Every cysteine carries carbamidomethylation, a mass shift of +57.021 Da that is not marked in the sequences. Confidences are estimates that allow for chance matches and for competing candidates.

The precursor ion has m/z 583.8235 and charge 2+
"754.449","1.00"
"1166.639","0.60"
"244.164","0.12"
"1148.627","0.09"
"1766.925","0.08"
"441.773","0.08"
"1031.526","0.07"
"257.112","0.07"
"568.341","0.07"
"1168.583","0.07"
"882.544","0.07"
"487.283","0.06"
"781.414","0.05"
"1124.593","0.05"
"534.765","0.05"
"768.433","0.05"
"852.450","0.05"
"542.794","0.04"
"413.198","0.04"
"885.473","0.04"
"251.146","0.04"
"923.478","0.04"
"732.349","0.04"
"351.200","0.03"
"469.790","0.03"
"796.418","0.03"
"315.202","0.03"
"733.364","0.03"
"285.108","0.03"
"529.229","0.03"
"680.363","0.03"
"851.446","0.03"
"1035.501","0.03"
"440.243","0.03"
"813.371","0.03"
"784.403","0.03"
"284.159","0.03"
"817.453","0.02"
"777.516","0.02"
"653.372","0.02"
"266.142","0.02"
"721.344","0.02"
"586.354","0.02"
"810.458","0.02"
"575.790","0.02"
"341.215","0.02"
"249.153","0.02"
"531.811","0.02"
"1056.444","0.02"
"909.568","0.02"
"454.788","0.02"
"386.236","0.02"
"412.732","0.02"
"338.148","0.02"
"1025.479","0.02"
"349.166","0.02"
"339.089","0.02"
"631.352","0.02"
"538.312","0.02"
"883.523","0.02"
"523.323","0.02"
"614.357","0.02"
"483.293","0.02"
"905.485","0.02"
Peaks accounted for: 244.164 = y2 +PK | 315.202 = y3 +A | 386.236 = y4 +A | 487.283 = y5 +T | 586.354 = y6 +V | 754.449 = y8 +PA | 882.544 = y9 +K | 441.773 = y9²⁺ | 285.108 = b2 +[Delta:H(2)C(2)]-EE | 413.198 = b3 +K | 680.363 = b6 +PAV | 781.414 = b7 +T | 852.450 = b8 +A | 923.478 = b9 +A | 568.341 = y6-H2O | 905.485 = b9-H2O | 257.112 = a2 | 1166.639 = parent
Possible identities:
  [Delta:H(2)C(2)]-EEKPAVTAAPK - 80%

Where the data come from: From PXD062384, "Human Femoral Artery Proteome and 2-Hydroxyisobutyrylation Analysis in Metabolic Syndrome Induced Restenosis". Sample origin: Homo sapiens. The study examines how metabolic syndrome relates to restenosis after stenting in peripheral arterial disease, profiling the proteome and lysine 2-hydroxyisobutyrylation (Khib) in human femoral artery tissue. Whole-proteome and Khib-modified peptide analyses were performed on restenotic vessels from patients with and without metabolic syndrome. Proteins were digested with trypsin. The spectra were recorded on timsTOF Pro. Note that fragments of known charge are reported as if singly charged.